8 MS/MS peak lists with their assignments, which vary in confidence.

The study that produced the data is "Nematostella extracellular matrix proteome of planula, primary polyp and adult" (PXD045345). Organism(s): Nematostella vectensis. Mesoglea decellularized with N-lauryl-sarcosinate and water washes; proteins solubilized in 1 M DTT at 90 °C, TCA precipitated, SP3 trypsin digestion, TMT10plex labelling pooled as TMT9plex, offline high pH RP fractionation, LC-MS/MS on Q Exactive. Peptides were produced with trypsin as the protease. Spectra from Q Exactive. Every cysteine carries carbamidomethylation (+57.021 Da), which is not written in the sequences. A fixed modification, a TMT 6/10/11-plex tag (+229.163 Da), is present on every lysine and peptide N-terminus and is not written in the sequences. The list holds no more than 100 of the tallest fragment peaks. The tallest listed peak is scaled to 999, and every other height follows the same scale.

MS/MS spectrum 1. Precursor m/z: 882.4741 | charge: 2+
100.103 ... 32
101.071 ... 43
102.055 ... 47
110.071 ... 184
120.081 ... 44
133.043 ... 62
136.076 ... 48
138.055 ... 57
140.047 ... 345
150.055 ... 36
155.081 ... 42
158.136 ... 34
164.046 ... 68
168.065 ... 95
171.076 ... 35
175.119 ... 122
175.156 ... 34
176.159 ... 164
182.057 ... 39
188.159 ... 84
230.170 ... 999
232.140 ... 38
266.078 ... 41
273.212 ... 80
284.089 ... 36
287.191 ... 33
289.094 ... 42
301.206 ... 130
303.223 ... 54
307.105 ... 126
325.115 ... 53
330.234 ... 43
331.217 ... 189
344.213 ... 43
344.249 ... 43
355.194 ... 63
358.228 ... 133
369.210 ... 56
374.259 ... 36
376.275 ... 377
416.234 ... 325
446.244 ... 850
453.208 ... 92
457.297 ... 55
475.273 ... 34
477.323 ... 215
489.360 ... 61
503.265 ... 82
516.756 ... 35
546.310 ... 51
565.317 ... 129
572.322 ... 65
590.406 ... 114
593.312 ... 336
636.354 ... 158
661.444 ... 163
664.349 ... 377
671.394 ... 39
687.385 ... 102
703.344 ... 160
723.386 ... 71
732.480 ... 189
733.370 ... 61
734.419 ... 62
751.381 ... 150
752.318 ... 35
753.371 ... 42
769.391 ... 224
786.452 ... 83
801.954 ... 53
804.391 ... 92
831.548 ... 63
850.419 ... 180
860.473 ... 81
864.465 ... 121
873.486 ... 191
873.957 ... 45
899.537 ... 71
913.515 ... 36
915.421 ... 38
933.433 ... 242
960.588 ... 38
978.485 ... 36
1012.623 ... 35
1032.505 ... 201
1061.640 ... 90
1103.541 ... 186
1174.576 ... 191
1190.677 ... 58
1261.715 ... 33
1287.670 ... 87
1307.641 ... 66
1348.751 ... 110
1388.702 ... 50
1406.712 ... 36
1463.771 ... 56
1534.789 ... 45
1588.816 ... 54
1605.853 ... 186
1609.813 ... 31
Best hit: QVTEVIISPDRYD (85%)
Modifications: only the fixed ones | Chemical formula: C75[13C]4H127N18[15N]O26 | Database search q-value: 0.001
Ions assigned: 101.071 = imm(Q); 102.055 = imm(E); 136.076 = imm(Y); 230.170 = tag ion; 330.234 = a1+; 358.228 = b1+; 453.208 = y3+; 457.297 = b2+; 687.385 = b4+; 734.419 = b11++; 752.318 = y6+; 786.452 = b5+; 873.957 = precursor-NH3++; 899.537 = b6+; 978.485 = y8+; 1012.623 = b7+; 1307.641 = y11+; 1388.702 = y12-H2O+; 1406.712 = y12+

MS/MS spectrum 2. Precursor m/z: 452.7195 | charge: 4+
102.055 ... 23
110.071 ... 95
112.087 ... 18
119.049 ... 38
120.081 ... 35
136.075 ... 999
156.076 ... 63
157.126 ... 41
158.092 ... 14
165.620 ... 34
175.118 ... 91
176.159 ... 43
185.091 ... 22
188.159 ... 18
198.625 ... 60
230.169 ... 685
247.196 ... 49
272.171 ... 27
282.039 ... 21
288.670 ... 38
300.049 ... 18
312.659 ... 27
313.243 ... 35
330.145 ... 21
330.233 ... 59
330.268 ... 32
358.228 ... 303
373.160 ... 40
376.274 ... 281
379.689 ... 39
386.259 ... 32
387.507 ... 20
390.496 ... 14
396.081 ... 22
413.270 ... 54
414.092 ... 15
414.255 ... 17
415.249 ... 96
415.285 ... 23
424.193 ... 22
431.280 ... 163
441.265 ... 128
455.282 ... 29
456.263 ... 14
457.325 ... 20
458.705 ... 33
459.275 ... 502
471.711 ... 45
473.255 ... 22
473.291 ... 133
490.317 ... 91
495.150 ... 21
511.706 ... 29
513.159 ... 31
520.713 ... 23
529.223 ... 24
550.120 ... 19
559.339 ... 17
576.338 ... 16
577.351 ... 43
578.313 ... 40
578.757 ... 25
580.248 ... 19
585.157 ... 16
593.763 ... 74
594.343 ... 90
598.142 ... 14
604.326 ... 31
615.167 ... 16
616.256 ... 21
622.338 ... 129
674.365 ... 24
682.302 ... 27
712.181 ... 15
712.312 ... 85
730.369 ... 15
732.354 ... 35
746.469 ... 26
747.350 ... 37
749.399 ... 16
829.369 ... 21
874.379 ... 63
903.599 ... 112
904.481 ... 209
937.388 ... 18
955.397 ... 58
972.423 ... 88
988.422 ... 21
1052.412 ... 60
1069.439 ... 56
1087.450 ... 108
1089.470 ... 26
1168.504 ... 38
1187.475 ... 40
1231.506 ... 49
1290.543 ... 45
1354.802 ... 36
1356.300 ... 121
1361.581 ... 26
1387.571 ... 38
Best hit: QTYVDNENSNK plus a calcium ion in place of two protons (+37.947 Da), site not determined (90%)
Ions assigned: 102.055 = imm(E); 136.075 = imm(Y); 230.169 = tag ion; 330.233 = a1+; 358.228 = b1+; 376.274 = y1+; 431.280 = a2+; 441.265 = b2-H2O+; 459.275 = b2+; 473.291 = y2-NH3+; 490.317 = y2+; 559.339 = y3-H2O+; 577.351 = y3+; 593.763 = y8++; 594.343 = a3+; 604.326 = b3-H2O+; 622.338 = b3+; 674.365 = y4-NH3+; 874.379 = b5+; 988.422 = b6+; 1069.439 = y7-H2O+; 1087.450 = y7+; 1168.504 = y8-H2O+; 1231.506 = b8+

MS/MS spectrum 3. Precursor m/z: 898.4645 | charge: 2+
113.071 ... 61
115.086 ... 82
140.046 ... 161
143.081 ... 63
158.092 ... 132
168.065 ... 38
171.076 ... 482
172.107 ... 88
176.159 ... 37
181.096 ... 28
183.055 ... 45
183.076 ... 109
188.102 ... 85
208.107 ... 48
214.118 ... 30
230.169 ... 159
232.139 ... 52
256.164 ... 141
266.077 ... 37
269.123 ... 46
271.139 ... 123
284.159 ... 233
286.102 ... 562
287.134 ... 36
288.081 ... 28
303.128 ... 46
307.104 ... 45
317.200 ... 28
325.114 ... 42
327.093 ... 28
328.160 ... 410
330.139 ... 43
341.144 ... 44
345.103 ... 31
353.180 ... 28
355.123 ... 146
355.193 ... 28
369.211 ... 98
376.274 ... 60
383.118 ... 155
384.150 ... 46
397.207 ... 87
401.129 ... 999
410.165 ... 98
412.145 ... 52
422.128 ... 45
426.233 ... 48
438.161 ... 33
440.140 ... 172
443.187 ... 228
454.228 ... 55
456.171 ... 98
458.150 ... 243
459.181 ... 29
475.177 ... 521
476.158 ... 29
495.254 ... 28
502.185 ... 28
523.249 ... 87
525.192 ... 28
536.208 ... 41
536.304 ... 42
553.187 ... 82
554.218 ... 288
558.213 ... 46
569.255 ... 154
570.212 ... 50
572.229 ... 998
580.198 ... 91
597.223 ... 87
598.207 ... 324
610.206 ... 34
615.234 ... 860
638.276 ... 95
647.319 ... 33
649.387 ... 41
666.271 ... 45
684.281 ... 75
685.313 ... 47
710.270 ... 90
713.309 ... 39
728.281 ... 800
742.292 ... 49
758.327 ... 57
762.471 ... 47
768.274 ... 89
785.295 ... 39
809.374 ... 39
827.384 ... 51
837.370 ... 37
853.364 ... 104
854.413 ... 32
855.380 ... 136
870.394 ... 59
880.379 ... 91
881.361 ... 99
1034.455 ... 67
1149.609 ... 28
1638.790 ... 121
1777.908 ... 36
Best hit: SNSESGAGDILCK (35%)
Ions assigned: 230.169 = tag ion; 317.200 = b1+; 376.274 = y1+; 536.304 = y2+; 647.319 = b4+; 649.387 = y3+; 762.471 = y4+; 1034.455 = b9+; 1149.609 = y9+

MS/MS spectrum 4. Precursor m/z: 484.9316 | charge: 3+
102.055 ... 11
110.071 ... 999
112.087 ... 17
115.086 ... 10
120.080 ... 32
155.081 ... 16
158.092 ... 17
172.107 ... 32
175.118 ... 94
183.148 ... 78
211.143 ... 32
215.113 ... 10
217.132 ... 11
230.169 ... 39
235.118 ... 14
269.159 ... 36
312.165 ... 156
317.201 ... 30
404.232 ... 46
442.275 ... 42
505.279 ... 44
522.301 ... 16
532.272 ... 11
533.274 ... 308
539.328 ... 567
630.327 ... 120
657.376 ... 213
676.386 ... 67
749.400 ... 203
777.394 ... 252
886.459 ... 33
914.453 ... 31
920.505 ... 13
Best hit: SSEPFHPLPGR (99%)
Modifications: only the fixed ones | Chemical formula: C63[13C]4H102N17[15N]O18 | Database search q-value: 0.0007
Ions assigned: 102.055 = imm(E); 110.071 = imm(H); 112.087 = imm(R-NH3); 120.080 = imm(F); 155.081 = internal-PG; 158.092 = y1-NH3+; 175.118 = y1+; 183.148 = internal-PL-CO; 211.143 = internal-PL; 215.113 = y2-NH3+; 230.169 = tag ion; 235.118 = internal-HP; 312.165 = y3-NH3+; 317.201 = b1+; 404.232 = b2+; 442.275 = y4+; 505.279 = a3+; 522.301 = y5-NH3+; 533.274 = b3+; 539.328 = y5+; 630.327 = b4+; 676.386 = y6+; 749.400 = a5+; 777.394 = b5+; 886.459 = a6+; 914.453 = b6+; 920.505 = y8+

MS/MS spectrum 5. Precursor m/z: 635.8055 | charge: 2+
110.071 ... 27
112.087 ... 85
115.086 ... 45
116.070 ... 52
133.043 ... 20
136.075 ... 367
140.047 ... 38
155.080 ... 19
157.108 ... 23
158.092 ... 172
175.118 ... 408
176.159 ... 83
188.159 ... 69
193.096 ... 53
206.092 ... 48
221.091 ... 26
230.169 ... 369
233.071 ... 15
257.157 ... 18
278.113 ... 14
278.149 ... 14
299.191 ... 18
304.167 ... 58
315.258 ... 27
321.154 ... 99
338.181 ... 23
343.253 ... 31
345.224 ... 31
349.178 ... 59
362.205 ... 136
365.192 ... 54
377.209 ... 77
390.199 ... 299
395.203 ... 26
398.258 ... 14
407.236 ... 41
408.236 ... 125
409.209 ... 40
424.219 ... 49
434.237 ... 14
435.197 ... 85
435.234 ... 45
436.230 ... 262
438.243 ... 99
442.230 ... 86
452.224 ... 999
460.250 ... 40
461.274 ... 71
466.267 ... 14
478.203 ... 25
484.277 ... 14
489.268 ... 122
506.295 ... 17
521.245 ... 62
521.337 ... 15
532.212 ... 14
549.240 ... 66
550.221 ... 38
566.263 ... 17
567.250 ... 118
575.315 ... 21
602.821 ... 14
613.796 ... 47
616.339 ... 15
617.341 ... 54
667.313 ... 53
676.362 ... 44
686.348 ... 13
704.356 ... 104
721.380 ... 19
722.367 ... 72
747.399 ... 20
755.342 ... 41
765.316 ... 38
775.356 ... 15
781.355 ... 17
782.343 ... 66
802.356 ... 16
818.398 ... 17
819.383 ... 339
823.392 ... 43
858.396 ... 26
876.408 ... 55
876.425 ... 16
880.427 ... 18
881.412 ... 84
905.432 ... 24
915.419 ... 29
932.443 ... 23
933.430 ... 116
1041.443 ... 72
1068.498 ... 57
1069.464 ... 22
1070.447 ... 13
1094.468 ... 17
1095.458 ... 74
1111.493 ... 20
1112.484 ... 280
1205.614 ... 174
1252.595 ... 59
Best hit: CVNTN[Deamidated]GGYR (99%)
Modifications: deamidation on N5 | Chemical formula: C49[13C]4H84N15[15N]O18S
Ions assigned: 112.087 = imm(R-NH3); 133.043 = imm(C(cam)); 136.075 = imm(Y); 157.108 = y1-H2O+; 158.092 = y1-NH3+; 175.118 = y1+; 193.096 = internal-GY-CO; 221.091 = internal-GY; 230.169 = tag ion; 278.113 = internal-GGY; 321.154 = y2-NH3+; 338.181 = y2+; 362.205 = a1+; 390.199 = b1+; 395.203 = y3+; 435.197 = y4-NH3+; 452.224 = y4+; 461.274 = a2+; 489.268 = b2+; 550.221 = y5-NH3+; 567.250 = y5+; 575.315 = a3+; 676.362 = a4+; 686.348 = b4-H2O+; 704.356 = b4+; 765.316 = y7-NH3+; 782.343 = y7+; 802.356 = b5-NH3+; 819.383 = b5+; 858.396 = b6-H2O+; 876.408 = b6+; 881.412 = y8+; 905.432 = a7+; 915.419 = b7-H2O+; 933.430 = b7+

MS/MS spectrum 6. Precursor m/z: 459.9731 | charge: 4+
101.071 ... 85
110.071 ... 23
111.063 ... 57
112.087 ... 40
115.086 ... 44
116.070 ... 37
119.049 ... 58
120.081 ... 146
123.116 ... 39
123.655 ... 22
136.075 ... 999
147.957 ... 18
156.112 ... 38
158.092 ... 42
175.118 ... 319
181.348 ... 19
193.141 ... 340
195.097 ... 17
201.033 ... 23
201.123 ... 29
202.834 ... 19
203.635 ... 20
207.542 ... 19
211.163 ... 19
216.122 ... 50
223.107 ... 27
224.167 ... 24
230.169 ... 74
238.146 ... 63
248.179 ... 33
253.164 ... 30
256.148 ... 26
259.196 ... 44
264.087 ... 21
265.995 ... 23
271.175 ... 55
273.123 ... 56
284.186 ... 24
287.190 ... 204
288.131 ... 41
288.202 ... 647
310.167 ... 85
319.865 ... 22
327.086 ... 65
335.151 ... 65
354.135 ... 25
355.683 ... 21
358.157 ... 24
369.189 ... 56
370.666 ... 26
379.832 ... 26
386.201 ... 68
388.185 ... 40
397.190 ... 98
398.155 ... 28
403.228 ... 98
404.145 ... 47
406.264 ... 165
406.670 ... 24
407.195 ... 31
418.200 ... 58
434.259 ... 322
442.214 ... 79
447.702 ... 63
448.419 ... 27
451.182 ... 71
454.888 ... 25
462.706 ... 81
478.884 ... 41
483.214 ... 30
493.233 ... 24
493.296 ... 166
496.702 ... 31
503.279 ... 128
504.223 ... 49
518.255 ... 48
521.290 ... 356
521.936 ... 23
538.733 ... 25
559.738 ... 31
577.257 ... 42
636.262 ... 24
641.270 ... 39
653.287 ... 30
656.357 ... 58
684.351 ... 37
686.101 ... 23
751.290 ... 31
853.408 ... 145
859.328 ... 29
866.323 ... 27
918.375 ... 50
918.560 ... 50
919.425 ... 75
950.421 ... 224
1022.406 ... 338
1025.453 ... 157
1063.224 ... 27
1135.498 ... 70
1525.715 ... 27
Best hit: GFSYQGDIALDDIR with a potassium ion in place of a proton (+37.956 Da); the site is not settled (90%)
Ions assigned: 101.071 = imm(Q); 112.087 = imm(R-NH3); 120.081 = imm(F); 136.075 = imm(Y); 158.092 = y1-NH3+; 175.118 = y1+; 230.169 = tag ion; 259.196 = a1+; 271.175 = y2-NH3+; 287.190 = b1+; 288.202 = y2+; 335.151 = y5++; 370.666 = y6++; 386.201 = y3-NH3+; 403.228 = y3+; 406.264 = a2+; 418.200 = y7-H2O++; 434.259 = b2+; 493.296 = a3+; 503.279 = b3-H2O+; 504.223 = y9-H2O++; 521.290 = b3+; 577.257 = y10++; 656.357 = a4+; 684.351 = b4+; 853.408 = y7+; 950.421 = y8-H2O+; 1025.453 = y9+; 1135.498 = y10-H2O+

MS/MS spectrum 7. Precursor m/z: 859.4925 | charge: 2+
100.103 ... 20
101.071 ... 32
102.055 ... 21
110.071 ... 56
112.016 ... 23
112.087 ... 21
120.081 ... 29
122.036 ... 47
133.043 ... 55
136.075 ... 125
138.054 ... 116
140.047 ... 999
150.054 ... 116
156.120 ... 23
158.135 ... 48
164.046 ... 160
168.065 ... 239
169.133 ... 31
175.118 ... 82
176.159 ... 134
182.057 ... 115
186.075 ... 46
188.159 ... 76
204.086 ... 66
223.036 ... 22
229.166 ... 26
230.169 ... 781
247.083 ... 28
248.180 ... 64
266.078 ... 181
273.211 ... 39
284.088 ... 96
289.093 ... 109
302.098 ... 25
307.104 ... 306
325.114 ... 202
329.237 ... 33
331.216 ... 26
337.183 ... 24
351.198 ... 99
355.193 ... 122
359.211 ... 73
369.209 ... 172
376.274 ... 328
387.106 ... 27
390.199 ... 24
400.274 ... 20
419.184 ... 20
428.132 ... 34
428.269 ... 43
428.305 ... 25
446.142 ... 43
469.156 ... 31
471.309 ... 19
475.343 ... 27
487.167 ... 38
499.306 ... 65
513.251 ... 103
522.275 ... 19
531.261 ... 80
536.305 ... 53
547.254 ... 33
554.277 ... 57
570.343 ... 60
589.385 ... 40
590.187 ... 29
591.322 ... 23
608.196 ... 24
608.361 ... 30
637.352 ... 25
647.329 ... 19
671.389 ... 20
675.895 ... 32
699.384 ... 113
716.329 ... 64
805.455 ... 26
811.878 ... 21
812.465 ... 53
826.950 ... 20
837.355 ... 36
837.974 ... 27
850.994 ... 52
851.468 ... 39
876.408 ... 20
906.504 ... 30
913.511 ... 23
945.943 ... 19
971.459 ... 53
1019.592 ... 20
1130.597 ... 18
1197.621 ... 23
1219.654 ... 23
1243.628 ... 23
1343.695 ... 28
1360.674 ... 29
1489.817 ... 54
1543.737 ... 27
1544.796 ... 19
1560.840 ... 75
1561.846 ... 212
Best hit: PTAAEITSENVK (90%)
Modifications: only the fixed ones | Chemical formula: C69[13C]8H130N16[15N]2O25 | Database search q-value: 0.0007
Ions assigned: 102.055 = imm(E); 230.169 = tag ion; 376.274 = y1+; 400.274 = a2+; 428.269 = b2+; 471.309 = a3+; 475.343 = y2+; 499.306 = b3+; 570.343 = b4+; 589.385 = y3+; 671.389 = a5+; 699.384 = b5+; 805.455 = y5+; 812.465 = b6+; 906.504 = y6+; 913.511 = b7+; 1019.592 = y7+; 1219.654 = y9+; 1243.628 = b10+

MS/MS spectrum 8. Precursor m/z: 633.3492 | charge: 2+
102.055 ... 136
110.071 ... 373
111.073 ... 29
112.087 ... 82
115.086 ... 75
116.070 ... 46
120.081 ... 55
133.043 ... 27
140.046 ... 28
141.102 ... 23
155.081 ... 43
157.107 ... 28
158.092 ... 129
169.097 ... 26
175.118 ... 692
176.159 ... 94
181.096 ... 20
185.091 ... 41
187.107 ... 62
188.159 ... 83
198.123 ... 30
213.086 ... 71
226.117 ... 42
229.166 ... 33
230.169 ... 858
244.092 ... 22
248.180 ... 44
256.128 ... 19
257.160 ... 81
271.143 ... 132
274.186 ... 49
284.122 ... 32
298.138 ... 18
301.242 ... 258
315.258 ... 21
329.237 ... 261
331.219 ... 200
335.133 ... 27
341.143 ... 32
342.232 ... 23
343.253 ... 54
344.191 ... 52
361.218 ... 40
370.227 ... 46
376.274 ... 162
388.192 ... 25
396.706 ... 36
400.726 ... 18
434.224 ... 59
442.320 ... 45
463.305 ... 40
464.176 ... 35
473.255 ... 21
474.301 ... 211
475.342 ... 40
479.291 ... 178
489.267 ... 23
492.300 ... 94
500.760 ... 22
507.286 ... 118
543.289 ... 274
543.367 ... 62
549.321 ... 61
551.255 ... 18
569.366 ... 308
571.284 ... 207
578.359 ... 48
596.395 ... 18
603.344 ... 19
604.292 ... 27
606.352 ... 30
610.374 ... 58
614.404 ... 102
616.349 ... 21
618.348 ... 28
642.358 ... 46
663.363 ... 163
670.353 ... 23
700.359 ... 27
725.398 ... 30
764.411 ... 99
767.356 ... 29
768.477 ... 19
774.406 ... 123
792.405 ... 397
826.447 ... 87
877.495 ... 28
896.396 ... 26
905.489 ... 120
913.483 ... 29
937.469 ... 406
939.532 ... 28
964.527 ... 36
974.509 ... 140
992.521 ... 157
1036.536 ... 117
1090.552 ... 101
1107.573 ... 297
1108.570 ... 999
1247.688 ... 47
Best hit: VYGNELSVR (90%)
Modifications: only the fixed ones | Chemical formula: C53[13C]4H93N14[15N]O17 | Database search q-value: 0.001
Ions assigned: 102.055 = imm(E); 112.087 = imm(R-NH3); 157.107 = y1-H2O+; 158.092 = y1-NH3+; 175.118 = y1+; 230.169 = tag ion; 257.160 = y2-NH3+; 274.186 = y2+; 301.242 = a1+; 329.237 = b1+; 335.133 = internal-YGN; 344.191 = y3-NH3+; 361.218 = y3+; 464.176 = internal-YGNE; 474.301 = y4+; 492.300 = b2+; 549.321 = b3+; 603.344 = y5+; 663.363 = b4+; 700.359 = y6-NH3+; 764.411 = a5+; 774.406 = y7+; 792.405 = b5+; 877.495 = a6+; 905.489 = b6+; 937.469 = y8+; 964.527 = a7+; 974.509 = b7-H2O+; 992.521 = b7+